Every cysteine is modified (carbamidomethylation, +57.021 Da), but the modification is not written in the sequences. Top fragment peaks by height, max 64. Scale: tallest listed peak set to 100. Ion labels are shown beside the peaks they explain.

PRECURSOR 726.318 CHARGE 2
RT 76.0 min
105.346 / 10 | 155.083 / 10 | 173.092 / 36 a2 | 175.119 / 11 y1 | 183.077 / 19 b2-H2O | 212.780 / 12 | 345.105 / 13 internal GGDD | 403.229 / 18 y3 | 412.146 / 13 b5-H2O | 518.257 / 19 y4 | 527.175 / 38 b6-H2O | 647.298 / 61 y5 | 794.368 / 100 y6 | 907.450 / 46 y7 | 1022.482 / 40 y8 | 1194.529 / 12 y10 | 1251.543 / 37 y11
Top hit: EAGGDDLFEDVER [confident, 99%]
Modifications: none; Calculated mass: 1450.6212 Da; Share of listed intensity explained: 94%; Bond coverage: 9 of 12; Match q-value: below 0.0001; Precursor neutral mass: 1450.621 Da

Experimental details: Species sampled: Microbacterium sp. Conditions of this sample: strain: Viu2A. Digestion: trypsin. Measured on Q Exactive HF.